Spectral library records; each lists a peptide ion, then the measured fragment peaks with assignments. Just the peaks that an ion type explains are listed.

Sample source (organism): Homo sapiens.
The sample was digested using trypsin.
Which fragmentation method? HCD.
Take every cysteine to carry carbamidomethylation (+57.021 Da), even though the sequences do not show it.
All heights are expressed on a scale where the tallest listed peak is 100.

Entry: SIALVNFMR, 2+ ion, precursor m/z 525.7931
	157.133 = 7 [internal IA-CO]
	173.128 = 92 [a2+]
	175.119 = 6 [y1+]
	185.128 = 7 [internal IA]
	201.123 = 42 [b2+]
	214.118 = 1 [internal VN]
	254.149 = 1 [b3-H2O+]
	272.160 = 30 [b3+]
	284.197 = 1 [internal ALV]
	289.132 = 2 [y2-NH3+]
	306.160 = 3 [y2+]
	357.250 = 2 [a4+]
	385.244 = 4 [b4+]
	436.202 = 2 [y3-NH3+]
	453.227 = 5 [y3+]
	550.243 = 3 [y4-NH3+]
	567.271 = 28 [y4+]
	649.312 = 2 [y5-NH3+]
	666.338 = 49 [y5+]
	779.422 = 29 [y6+]
	850.459 = 100 [y7+]
Est. probability: 0.99

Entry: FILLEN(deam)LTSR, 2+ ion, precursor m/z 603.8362
	120.080 = 50 [Imm-F]
	175.118 = 6 [y1+]
	199.179 = 18 [internal IL-CO]
	215.138 = 2 [internal LT]
	227.174 = 9 [internal IL]
	233.164 = 100 [a2+]
	243.132 = 1 [internal LE]
	261.158 = 55 [b2+]
	346.171 = 1 [y3-NH3+]
	358.159 = 1 [internal LEN(deam)]
	363.198 = 8 [y3+]
	374.242 = 16 [b3+]
	458.274 = 1 [y4-H2O+]
	476.281 = 26 [y4+]
	573.297 = 2 [y5-H2O+]
	591.306 = 20 [y5+]
	702.339 = 6 [y6-H2O+]
	720.348 = 50 [y6+]
	833.433 = 38 [y7+]
	946.516 = 72 [y8+]
	1059.607 = 2 [y9+]
Est. probability: 0.99

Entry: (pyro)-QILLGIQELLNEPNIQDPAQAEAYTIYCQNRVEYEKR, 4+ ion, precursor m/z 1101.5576
	101.072 = 12 [Imm-Q]
	136.076 = 7 [Imm-Y]
	143.118 = 12 [internal LG-CO]
	171.113 = 7 [internal LG]
	175.119 = 37 [y1+]
	197.128 = 7 [a2+]
	199.181 = 7 [internal IL-CO]
	200.140 = 8 [internal LN-CO]
	212.103 = 44 [internal PN]
	227.176 = 6 [internal IL]
	228.134 = 10 [internal LN]
	240.098 = 7 [internal QE-H2O]
	242.150 = 9 [internal IQ]
	244.093 = 15 [internal NE]
	258.109 = 23 [internal QE]
	284.196 = 8 [internal LLG]
	297.157 = 10 [internal PAQ]
	299.172 = 10 [internal GIQ]
	303.214 = 25 [y2+]
	310.211 = 8 [a3+]
	325.187 = 17 [internal PNI]
	338.207 = 62 [b3+]
	357.176 = 9 [internal LNE]
	371.192 = 25 [internal IQE]
	423.297 = 23 [a4+]
	428.214 = 13 [internal GIQE]
	451.291 = 49 [b4+]
	453.243 = 10 [internal PNIQ]
	480.317 = 11 [a5+]
	508.313 = 95 [b5+]
	568.272 = 30 [internal PNIQD]
	593.404 = 9 [a6+]
	595.322 = 11 [y4+]
	621.397 = 19 [b6+]
	772.867 = 7 [y11++]
	773.365 = 8 [y11++ isotope]
	878.497 = 16 [b8+]
	879.933 = 8 [y13++]
	961.460 = 9 [y14++]
	996.984 = 14 [y15++]
	1061.506 = 14 [y16++]
	1097.024 = 21 [y17++]
	1152.543 = 8 [y18-NH3++]
	1161.051 = 9 [y18++]
	1196.571 = 7 [y19++]
	1236.594 = 12 [y20-NH3++]
	1245.107 = 100 [y20++]
	1358.132 = 9 [y22-NH3++]
	1366.650 = 10 [y22++]
	1528.725 = 13 [y25++]
Est. probability: 0.99

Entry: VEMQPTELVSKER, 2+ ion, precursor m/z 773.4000
	175.119 = 11 [y1+]
	201.124 = 20 [a2+]
	213.087 = 3 [internal TE-H2O]
	229.119 = 47 [b2+]
	231.097 = 8 [internal TE]
	260.107 = 19 [internal MQ]
	286.152 = 4 [y2-H2O+]
	304.163 = 2 [y2+]
	315.202 = 2 [internal VSK]
	328.151 = 2 [internal PTE]
	360.161 = 8 [b3+]
	371.140 = 2 [internal EMQ-H2O]
	389.148 = 2 [internal EMQ]
	488.219 = 2 [b4+]
	519.292 = 14 [y4+]
	618.356 = 10 [y5+]
	731.442 = 13 [y6+]
	860.484 = 5 [y7+]
	961.531 = 5 [y8+]
	1040.582 = 6 [y9-H2O+]
	1041.566 = 6 [y9-NH3+]
	1058.586 = 100 [y9+]
	1169.632 = 2 [y10-NH3+]
	1186.638 = 4 [y10+]
	1317.681 = 5 [y11+]
Est. probability: 0.99